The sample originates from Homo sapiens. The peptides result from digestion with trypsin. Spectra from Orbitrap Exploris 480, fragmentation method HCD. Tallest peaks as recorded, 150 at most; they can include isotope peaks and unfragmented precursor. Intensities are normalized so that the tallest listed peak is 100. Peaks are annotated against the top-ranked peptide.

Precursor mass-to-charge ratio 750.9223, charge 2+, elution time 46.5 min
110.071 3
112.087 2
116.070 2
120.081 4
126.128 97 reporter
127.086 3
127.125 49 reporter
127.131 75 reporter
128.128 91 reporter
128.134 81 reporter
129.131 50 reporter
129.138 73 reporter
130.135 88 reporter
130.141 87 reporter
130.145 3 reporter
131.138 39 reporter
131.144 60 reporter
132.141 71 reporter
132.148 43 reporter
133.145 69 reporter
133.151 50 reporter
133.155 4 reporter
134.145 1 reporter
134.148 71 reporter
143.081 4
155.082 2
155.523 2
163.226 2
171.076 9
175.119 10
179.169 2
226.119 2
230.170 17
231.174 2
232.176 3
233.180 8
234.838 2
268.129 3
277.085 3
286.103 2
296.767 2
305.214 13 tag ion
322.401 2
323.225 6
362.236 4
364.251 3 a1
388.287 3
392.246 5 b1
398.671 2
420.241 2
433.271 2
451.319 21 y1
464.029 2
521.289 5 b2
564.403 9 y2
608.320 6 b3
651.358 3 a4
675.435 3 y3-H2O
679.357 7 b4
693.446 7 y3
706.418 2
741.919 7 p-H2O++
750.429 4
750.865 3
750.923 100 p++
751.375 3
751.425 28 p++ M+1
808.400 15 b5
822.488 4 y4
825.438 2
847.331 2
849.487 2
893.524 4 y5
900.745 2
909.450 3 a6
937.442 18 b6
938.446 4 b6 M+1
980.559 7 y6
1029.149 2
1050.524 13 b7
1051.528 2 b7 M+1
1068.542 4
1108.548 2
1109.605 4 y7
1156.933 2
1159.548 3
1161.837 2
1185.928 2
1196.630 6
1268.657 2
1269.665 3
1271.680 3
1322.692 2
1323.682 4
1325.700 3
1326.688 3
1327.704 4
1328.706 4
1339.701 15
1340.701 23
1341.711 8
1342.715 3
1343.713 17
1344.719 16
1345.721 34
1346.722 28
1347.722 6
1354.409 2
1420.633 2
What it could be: {"[TMTpro]-SESAEELK[TMTpro]": "very strong"}
PTMs: a TMTpro tag on the N-terminus and a TMTpro tag on K8
Calculated mass: 1499.8328 Da
Mass error: -1.9 ppm
Taxon: Homo sapiens